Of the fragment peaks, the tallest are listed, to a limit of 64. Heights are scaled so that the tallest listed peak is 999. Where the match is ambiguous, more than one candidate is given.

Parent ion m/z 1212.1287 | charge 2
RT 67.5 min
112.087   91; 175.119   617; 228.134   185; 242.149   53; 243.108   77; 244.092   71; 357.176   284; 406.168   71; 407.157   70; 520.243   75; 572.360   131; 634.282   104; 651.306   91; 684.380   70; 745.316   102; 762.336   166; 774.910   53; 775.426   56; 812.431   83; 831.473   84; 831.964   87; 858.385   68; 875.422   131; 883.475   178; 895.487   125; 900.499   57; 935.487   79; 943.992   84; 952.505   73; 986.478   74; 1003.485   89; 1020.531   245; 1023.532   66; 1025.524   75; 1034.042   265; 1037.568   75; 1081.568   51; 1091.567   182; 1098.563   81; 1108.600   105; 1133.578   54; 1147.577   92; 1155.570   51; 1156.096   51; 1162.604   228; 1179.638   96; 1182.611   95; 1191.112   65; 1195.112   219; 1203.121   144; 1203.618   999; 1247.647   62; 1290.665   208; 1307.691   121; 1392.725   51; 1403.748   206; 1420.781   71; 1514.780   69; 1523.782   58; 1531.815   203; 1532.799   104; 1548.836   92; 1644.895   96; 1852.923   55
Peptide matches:
#1 LNEYNQLQLQAAHAQEQIRR (almost certain, 99%)
Mods: none | Formula: C103H167N35O33 | Order not fixed by the main ion series: A14-E16, Q17-R19
Annotated peaks: {"1203.618": "parent-NH3 2+", "175.119": "y1", "357.176": "b3", "1034.042": "y17 2+", "1020.531": "y8-NH3", "1162.604": "y10-NH3", "1290.665": "y11-NH3", "1403.748": "y12-NH3", "1531.815": "y13-NH3", "228.134": "b2", "1091.567": "y9-NH3", "883.475": "y7-NH3", "762.336": "b6", "1203.121": "parent-H2O 2+", "572.360": "y4", "875.422": "b7", "895.487": "y15 2+", "1307.691": "y11", "1108.600": "y9", "634.282": "b5", "745.316": "b6-NH3", "1644.895": "y14-NH3", "1179.638": "y10", "1548.836": "y13", "112.087": "imm. R-NH3", "1003.485": "b8", "943.992": "y16-NH3 2+", "831.473": "y14 2+", "812.431": "y6-NH3", "1098.563": "y18 2+", "243.108": "internal NQ", "520.243": "b4", "1037.568": "y8", "1025.524": "y17-NH3 2+", "952.505": "y16 2+", "406.168": "internal YNQ", "244.092": "internal NE", "1420.781": "y12", "407.157": "internal NEY", "684.380": "y5-NH3", "858.385": "b7-NH3", "1523.782": "b13", "900.499": "y7", "774.910": "y13 2+", "242.149": "internal QL", "1155.570": "y19 2+"}

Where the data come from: The sample originates from Homo sapiens. Protease used: trypsin. The spectra were recorded with HCD fragmentation.